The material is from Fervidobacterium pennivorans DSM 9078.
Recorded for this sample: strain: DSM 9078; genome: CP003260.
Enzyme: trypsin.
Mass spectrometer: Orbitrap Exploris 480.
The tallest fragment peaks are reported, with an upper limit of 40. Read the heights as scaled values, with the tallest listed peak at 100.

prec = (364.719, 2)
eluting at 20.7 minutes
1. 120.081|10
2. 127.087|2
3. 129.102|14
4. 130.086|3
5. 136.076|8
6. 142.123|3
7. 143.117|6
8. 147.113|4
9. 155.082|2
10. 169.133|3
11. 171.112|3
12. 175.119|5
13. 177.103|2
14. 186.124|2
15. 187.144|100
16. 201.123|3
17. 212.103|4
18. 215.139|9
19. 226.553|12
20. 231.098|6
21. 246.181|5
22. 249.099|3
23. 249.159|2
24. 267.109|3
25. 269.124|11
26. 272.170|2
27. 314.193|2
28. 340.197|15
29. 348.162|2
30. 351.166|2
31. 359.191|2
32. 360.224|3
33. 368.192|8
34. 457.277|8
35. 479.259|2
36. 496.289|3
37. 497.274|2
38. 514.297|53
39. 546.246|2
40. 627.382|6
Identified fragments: 187.144 -> a_2+; 514.297 -> y_5+; 129.102 -> y_1-H2O+; 269.124 -> int GPN; 215.139 -> b_2+; 457.277 -> y_4+; 368.192 -> int GPNV; 143.117 -> int LG-CO; 627.382 -> y_6+; 246.181 -> y_2+; 147.113 -> y_1+; 212.103 -> int PN; 171.112 -> int LG; 130.086 -> y_1-NH3+; 360.224 -> y_3+; 155.082 -> int GP; 127.087 -> int GP-CO; 314.193 -> y_6++; 497.274 -> y_5-NH3+
Hits: {"TLGPNVK": 0.99}
Mods: none
Elemental formula: C32H57N9O10
Theoretical neutral mass: 727.4228 Da
Cleavages seen: 6 of 6
Organism: Fervidobacterium pennivorans